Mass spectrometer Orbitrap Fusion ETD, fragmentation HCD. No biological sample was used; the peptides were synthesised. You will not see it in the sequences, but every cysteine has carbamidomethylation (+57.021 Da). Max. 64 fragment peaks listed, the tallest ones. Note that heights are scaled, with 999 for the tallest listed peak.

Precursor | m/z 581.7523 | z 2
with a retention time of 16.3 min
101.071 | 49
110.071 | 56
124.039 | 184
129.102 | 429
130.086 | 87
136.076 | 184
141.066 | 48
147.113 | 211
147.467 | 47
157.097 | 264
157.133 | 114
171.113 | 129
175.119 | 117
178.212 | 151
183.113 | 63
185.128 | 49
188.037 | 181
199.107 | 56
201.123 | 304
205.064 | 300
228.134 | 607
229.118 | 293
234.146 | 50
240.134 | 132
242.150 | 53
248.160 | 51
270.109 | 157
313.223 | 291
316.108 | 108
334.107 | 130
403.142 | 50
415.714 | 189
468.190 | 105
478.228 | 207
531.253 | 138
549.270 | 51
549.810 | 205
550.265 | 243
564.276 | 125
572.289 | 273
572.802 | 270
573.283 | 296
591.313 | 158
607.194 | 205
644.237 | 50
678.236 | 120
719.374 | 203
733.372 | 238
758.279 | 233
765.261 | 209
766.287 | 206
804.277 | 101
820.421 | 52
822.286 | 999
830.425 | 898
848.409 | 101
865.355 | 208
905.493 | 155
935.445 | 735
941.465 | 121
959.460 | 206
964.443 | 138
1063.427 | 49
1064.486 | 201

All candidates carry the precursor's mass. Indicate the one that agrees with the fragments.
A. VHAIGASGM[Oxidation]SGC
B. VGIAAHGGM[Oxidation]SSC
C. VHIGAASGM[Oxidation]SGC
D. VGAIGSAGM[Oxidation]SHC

Option: D; peptide: VGAIGSAGM[Oxidation]SHC.

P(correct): 0.99
Explained peaks:
316.108 y2
403.142 y3
607.194 y5
678.236 y6
765.261 y7
822.286 y8
468.190 y9 2+
1063.427 y11
157.097 b2
228.134 b3
758.279 y8-CH4SO
804.277 y8-H2O
129.102 a2
242.150 int GAI
110.071 imm. H